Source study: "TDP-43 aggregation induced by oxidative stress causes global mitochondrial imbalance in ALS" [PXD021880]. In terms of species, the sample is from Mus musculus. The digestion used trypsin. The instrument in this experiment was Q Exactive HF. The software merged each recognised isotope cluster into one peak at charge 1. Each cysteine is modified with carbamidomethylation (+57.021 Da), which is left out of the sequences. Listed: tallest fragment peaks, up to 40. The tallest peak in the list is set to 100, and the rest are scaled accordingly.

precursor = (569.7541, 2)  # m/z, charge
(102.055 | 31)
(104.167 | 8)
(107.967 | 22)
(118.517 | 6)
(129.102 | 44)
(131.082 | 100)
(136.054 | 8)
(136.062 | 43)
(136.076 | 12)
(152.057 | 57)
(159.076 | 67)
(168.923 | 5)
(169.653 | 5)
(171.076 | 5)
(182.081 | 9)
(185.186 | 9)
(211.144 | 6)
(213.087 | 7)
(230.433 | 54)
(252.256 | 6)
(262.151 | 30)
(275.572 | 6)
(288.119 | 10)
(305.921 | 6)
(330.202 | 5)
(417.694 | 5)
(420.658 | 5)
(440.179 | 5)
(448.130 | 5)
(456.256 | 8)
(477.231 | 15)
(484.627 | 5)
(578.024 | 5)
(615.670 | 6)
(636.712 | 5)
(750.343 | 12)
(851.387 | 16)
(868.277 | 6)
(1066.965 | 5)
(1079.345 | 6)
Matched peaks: 102.06 (immonium E), 129.10 (y1-H2O+), 131.08 (a2+), 159.08 (b2+), 288.12 (b3+), 477.23 (y4+), 750.34 (y6+), 851.39 (y7+)
Rank 1: SAETSWDTNK, 90%
Monoisotopic mass: 1137.4938 Da
Bonds covered: 4 of 9
Organism: Mus musculus
Order not shown by the fragments: S1-A2, S5-W6, D7-K10